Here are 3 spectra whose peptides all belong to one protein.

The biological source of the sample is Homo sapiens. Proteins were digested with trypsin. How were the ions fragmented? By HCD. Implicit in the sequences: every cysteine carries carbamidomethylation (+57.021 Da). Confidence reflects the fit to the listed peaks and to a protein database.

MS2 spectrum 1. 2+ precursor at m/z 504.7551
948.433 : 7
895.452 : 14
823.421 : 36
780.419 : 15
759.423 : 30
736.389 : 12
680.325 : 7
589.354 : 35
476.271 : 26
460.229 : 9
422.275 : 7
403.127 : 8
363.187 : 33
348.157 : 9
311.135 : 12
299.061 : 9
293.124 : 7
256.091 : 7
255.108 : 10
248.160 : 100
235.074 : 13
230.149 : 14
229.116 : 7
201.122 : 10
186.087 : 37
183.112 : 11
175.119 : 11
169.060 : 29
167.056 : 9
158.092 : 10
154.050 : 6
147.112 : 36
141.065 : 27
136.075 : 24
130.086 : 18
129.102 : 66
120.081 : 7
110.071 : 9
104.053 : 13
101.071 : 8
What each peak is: 147.112: y(1)+ | 248.160: y(2)+ | 363.187: y(3)+ | 476.271: y(4)+ | 589.354: y(5)+ | 736.389: y(6)+ | 823.421: y(7)+ | 186.087: b(2)+ | 129.102: y(1)-H2O+ | 130.086: y(1)-NH3+ | 230.149: y(2)-H2O+ | 759.423: y(7)-CH4SO+ | 460.229: y(8)-H2O++ | 169.060: b(2)-NH3+ | 255.108: b(3)-H2O+ | 256.091: b(3)-NH3+ | 403.127: b(4)-NH3+ | 158.092: a(2)+ | 201.122: int(LD-CO) | 229.116: int(LD) | 235.074: int(SM[Oxidation]) | 348.157: int(SM[Oxidation]L) | 104.053: imm(M)
Match: ANSM[Oxidation]LLDTK
Confidence in the match: 99%
Alternatives: -

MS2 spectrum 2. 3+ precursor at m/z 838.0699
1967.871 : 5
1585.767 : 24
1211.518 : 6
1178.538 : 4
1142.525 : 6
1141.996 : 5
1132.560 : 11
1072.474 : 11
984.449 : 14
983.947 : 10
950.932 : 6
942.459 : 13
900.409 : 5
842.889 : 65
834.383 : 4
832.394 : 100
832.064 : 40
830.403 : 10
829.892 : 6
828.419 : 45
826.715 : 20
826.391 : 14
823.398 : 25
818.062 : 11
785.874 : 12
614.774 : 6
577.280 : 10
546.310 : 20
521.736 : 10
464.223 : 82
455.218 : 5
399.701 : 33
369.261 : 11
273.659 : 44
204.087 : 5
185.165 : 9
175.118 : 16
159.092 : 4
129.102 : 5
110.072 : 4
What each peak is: 175.118: y(1)+ | 546.310: y(4)+ | 273.659: y(4)++ | 399.701: y(6)++ | 464.223: y(7)++ | 521.736: y(8)++ | 614.774: y(9)++ | 785.874: y(12)++ | 842.889: y(13)++ | 900.409: y(14)++ | 950.932: y(15)++ | 1072.474: y(17)++ | 369.261: b(3)+ | 828.419: b(7)+ | 942.459: b(8)+ | 1585.767: b(13)+ | 983.947: b(16)++ | 455.218: y(7)-H2O++ | 1211.518: y(9)-NH3+ | 834.383: y(13)-NH3++ | 577.280: b(10)-H2O++ | 185.165: a(2)+ | 832.064: prec-H2O+++ | 832.394: prec-NH3+++ | 110.072: imm(H) | 159.092: imm(W) | 984.449: b(16)++ iso1
Match: VLRNETN[Deamidated]NQTIWDEHDNRTR
Confidence in the match: 98%
Alternatives: -

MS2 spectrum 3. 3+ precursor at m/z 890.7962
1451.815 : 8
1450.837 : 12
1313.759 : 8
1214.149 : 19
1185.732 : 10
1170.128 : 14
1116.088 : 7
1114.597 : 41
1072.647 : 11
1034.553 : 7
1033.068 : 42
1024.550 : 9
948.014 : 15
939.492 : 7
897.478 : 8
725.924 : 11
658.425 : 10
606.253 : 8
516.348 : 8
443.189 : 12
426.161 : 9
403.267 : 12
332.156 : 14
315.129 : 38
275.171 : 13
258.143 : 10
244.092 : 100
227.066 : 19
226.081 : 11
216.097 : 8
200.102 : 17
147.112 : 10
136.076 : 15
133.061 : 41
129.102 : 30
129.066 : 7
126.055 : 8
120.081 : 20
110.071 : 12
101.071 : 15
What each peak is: 147.112: y(1)+ | 275.171: y(2)+ | 403.267: y(3)+ | 516.348: y(4)+ | 658.425: y(6)+ | 1072.647: y(10)+ | 1185.732: y(11)+ | 1313.759: y(12)+ | 1450.837: y(13)+ | 725.924: y(13)++ | 897.478: y(16)++ | 948.014: y(17)++ | 1033.068: y(19)++ | 1114.597: y(20)++ | 1214.149: y(22)++ | 244.092: b(2)+ | 315.129: b(3)+ | 443.189: b(4)+ | 606.253: b(5)+ | 129.102: y(1)-H2O+ | 258.143: y(2)-NH3+ | 939.492: y(17)-NH3++ | 1024.550: y(19)-NH3++ | 1170.128: y(21)-NH3++ | 226.081: b(2)-H2O+ | 227.066: b(2)-NH3+ | 426.161: b(4)-NH3+ | 216.097: a(2)+ | 200.102: int(QA) | 101.071: imm(Q) | 110.071: imm(H) | 136.076: imm(Y)
Match: DQAQYGLTDEVHQLEATIAALKQK
Confidence in the match: 99%
Alternatives: -

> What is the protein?
Tektin-2 (TEKT2, Q9UIF3).

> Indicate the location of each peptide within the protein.
VLRNETNNQTIWDEHDNRTR (44-63), DQAQYGLTDEVHQLEATIAALKQK (332-355), ANSMLLDTK (381-389).

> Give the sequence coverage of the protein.
53 of 430 residues, which is 12%.